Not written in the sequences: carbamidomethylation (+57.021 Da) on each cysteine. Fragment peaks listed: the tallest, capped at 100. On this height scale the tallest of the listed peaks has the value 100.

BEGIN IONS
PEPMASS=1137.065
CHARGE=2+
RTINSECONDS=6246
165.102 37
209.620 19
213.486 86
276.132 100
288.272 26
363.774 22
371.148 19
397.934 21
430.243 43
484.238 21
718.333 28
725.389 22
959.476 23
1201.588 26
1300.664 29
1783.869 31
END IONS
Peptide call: FQVDPSGEIVELAK[Acetyl]GACPWK (highly likely, 90%)
PTMs: acetylation on K14 | Monoisotopic mass: 2272.1198 Da | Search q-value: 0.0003 | Protein match: MYG1 exonuclease (MYG1, Q9HB07) | Location: 254-273 | Organism: Homo sapiens | Neutral mass: 2272.115 Da
Fragment ions:
b2	276.132
y3	430.243
int PSGEI	484.238
y6	718.333
y8	959.476
b11	1201.588
y11	1300.664

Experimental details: Source species: Homo sapiens. Recorded for this sample: strain: SGBS; material: differentiating adipocytes (cells); treatment: adipogenic differentiation; extract: acetyl-lysine immunoaffinity enriched peptides. Digestion of the proteins employed trypsin. MS instrument: Q Exactive HF.